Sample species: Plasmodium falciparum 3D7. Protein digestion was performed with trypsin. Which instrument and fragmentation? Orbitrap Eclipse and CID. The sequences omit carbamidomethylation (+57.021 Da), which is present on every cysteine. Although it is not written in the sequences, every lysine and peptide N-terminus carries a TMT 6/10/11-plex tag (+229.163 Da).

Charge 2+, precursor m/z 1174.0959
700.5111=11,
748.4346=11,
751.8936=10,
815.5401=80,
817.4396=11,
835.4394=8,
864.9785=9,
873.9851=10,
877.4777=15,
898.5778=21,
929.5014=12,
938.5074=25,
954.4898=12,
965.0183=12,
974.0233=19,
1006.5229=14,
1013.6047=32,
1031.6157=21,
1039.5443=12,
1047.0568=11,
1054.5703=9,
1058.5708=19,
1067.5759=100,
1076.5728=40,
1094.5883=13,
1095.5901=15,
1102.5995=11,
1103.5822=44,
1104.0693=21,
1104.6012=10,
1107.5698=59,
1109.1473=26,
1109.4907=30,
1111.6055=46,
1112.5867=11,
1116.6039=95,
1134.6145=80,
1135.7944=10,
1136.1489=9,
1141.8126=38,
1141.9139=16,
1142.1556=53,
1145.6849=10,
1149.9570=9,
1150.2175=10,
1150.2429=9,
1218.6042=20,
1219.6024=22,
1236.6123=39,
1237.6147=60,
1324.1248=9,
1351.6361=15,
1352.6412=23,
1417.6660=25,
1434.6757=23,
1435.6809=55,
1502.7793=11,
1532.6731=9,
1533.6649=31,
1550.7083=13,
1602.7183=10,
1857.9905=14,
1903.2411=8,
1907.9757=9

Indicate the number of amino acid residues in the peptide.
Peptide length = 15 residues.

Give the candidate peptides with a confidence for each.
LKDT[+79.9663]DTEEELIEAFR (prob. 95%)

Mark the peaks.
- b3, 815.5401
- y10 isotope, 1237.6147
- y10, 1236.6123
- b5-H3PO4, 1013.6047
- y11 isotope, 1352.6412
- y12-H3PO4, 1434.6757
- y10-H2O isotope, 1219.6024
- b4-H3PO4, 898.5778
- y10-H2O, 1218.6042
- y7, 877.4777
- y11, 1351.6361
- y8, 1006.5229
- y6, 748.4346
- b2, 700.5111